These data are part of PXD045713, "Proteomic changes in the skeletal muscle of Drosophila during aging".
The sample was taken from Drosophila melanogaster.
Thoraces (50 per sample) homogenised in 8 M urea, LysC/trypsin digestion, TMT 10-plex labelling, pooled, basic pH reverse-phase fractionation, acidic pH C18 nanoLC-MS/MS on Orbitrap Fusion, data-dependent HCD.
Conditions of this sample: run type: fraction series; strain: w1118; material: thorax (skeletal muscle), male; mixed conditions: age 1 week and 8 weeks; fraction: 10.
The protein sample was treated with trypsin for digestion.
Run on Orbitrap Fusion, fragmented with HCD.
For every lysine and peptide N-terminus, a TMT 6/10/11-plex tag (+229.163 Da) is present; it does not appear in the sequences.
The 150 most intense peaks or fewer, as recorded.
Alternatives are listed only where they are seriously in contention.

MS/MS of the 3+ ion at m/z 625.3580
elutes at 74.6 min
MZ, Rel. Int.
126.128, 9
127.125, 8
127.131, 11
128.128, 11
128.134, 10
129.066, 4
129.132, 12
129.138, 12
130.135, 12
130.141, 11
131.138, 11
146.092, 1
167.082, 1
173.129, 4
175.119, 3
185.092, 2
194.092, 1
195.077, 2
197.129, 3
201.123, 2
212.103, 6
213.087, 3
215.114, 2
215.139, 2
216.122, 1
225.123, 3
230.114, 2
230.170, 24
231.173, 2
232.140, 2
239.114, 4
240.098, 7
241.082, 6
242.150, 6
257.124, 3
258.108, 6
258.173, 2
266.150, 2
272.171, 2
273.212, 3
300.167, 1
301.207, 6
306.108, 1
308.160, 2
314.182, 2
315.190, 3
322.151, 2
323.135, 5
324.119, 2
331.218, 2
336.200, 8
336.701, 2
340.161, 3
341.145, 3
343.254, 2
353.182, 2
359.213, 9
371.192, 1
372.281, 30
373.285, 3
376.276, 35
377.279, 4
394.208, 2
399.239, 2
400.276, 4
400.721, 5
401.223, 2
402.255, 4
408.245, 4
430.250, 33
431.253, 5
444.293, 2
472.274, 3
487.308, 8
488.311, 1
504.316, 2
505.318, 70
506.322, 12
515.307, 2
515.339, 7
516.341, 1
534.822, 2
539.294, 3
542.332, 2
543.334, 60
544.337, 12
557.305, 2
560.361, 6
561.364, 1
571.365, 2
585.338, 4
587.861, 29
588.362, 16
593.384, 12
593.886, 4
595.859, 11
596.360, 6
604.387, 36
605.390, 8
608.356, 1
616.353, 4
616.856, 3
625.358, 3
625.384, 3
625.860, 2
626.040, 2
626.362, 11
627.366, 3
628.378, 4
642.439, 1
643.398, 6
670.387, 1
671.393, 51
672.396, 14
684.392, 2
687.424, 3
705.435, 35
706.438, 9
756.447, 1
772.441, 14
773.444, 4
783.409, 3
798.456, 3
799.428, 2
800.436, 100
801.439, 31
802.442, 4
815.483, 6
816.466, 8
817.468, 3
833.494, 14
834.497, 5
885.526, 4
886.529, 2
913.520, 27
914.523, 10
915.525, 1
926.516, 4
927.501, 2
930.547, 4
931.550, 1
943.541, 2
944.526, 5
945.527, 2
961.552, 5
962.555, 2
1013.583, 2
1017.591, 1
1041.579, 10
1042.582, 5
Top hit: EAIQELQQTVEK
Estimated confidence: 0.99
Mods: only the fixed ones
Chemical formula: C76[13C]8H142N18[15N]2O27
Error: -2.2 ppm
Intensity explained: 75%
Backbone bonds with an ion: 11 of 11
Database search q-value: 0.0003
Order not shown by the fragments: none
Matched peaks:
b5	800.44
y2	505.32
b3	543.33
b4	671.39
y3	604.39
y4	705.44
y1	376.28
b2	430.25
b5 iso1	801.44
b6	913.52
cleaved tag	230.17
a5	772.44
y5	833.49
b4 iso1	672.40
b3 iso1	544.34
reporter	130.14
reporter	129.13
reporter	129.14
y2 iso1	506.32
reporter	127.13
reporter	131.14
reporter	130.14
reporter	128.13
reporter	128.13
b7	1041.58
b6 iso1	914.52
y4 iso1	706.44
b1	359.21
reporter	126.13
y2-H2O	487.31
reporter	127.13
y3 iso1	605.39
y5-NH3	816.47
a3	515.34
internal QE-H2O	240.10
internal QE	258.11
internal IQ	242.15
a4	643.40
y5-H2O	815.48
internal QT-H2O	212.10
y5 iso1	834.50
y6-NH3	944.53
b2 iso1	431.25
y6	961.55
b7 iso1	1042.58
a6	885.53
a5 iso1	773.44
internal TV-CO	173.13
y1 iso1	377.28
b5 iso2	802.44
a2	402.26
y5-H2O^2+	408.25
internal QQ	257.12
p^3+	625.36
b5-NH3	783.41
y5-NH3 iso1	817.47
y4-H2O	687.42
y6-H2O^2+	472.27
internal IQE-H2O	353.18
internal QT	230.11
a7	1013.58
a1	331.22
a6 iso1	886.53
y6 iso1	962.56
internal TV	201.12
y6-NH3 iso1	945.53
cleaved tag iso1	231.17
y6-H2O	943.54
b6 iso2	915.53
y2-H2O iso1	488.31
internal IQE	371.19
a3 iso1	516.34